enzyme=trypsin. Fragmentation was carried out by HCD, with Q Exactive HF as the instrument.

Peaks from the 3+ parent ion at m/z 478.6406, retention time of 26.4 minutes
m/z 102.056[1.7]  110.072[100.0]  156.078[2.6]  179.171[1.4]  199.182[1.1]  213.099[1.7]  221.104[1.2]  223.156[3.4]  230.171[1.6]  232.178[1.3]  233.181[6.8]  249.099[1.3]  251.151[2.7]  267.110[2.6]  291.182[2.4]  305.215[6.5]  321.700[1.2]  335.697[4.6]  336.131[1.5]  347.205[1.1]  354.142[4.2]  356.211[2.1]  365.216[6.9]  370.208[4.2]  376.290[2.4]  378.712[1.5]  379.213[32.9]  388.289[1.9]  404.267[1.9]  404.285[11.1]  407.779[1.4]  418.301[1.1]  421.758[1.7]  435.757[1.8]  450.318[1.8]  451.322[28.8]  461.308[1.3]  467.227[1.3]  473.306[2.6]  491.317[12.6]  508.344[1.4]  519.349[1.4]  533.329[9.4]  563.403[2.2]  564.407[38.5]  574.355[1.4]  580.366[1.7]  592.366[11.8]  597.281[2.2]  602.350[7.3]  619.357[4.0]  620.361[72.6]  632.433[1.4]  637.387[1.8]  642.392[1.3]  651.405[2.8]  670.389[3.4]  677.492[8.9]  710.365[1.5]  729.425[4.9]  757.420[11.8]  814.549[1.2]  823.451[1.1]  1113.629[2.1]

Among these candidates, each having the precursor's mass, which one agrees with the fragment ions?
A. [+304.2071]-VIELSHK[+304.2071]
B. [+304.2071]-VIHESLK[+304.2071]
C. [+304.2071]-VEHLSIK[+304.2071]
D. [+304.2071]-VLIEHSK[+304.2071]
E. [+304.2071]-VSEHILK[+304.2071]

[+304.2071]-VSEHILK[+304.2071], listed as E.

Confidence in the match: 0.99
Peak identities: 102.056 = Imm-E, 110.072 = Imm-H, 223.156 = int(HI-28), 249.099 = int(EH-18), 251.151 = int(HI), 267.110 = int(EH), 305.215 = intact tag, 336.131 = int(SEH-18), 354.142 = int(SEH), 370.208 = b4-18^2, 376.290 = a1, 379.213 = b4^2, 404.285 = b1, 407.779 = y4^2, 435.757 = b5^2, 451.322 = y1, 467.227 = int(SEHI), 473.306 = b2-18, 491.317 = b2, 564.407 = y2, 592.366 = a3, 602.350 = b3-18, 620.361 = b3, 677.492 = y3, 729.425 = a4, 757.420 = b4, 814.549 = y4